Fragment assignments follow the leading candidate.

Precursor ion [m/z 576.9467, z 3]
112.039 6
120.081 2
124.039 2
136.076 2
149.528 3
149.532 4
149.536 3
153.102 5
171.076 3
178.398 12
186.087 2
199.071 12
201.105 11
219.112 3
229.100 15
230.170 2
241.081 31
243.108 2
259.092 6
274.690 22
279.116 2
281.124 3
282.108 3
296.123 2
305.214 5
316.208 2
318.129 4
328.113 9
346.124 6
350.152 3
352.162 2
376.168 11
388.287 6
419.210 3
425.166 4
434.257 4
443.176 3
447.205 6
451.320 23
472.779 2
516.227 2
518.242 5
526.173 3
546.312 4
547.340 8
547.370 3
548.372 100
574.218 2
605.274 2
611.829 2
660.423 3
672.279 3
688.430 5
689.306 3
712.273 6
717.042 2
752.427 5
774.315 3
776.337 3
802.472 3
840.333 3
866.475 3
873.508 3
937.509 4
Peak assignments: 451.320 -> y1 +K[TMTpro], 548.372 -> y2 +P, 274.690 -> y2++, 752.427 -> y4 +GM[Oxidation], 866.475 -> y5 +N, 937.509 -> y6 +A, 259.092 -> b2 +[Acetyl]-SE, 346.124 -> b3 +S, 443.176 -> b4 +P, 574.218 -> b5 +M, 688.430 -> y4-CH4SO, 802.472 -> y5-CH4SO, 873.508 -> y6-CH4SO, 241.081 -> b2-H2O, 328.113 -> b3-H2O, 425.166 -> b4-H2O, 774.315 -> b7-H2O, 318.129 -> a3, 186.087 -> int(AN), 201.105 -> int(PM-CO), 219.112 -> int(FA), 229.100 -> int(PM), 243.108 -> int(ANG), 279.116 -> int(MF), 350.152 -> int(MFA), 376.168 -> int(PMF), 447.205 -> int(PMFA), 518.242 -> int(PMFAA), 120.081 -> imm. F, 305.214 -> whole tag
Potential peptides: {"[Acetyl]-SESPMFAANGM[Oxidation]PK[TMTpro]": 0.99}
Elemental formula: C68[13C]7H118N16[15N]2O24S2 | Precursor mass error: -0.0 ppm | Backbone bonds with an ion: 9 of 12 | Source protein: Phospho-2-dehydro-3-deoxyheptonate aldolase, tyrosine-inhibited (ARO4, P32449) | Location: 2-14 | Taxon: Saccharomyces cerevisiae | Observed mass: 1727.818 Da | Order not shown by the fragments: S1-E2, F6-A7, G10-M11

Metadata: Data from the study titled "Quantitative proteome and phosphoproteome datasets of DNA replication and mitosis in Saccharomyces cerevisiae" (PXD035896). The sample is from Saccharomyces cerevisiae. The study profiles proteome and phosphoproteome changes during S-phase progression and mitotic arrest in budding yeast. Triplicate cultures were synchronized in G1 with alpha factor and released into fresh medium (harvested at 30 and 40 min, early and late S-phase) or into nocodazole (harvested at 90 min, mitotic arrest). Samples were multiplexed with TMT isobaric tags. Cells harvested by centrifugation, rinsed with 20% TCA, digested, TMT-labelled and multiplexed; proteome and phosphopeptide-enriched fractions analysed on Orbitrap Fusion Lumos and Orbitrap Eclipse. Experimental condition: strain: W303; material: cells; genotype: wild type; medium: YEPD (yeast extract, peptone, glucose); method: TMT isobaric labelling. The sample was digested using trypsin. Precursors were fragmented using HCD.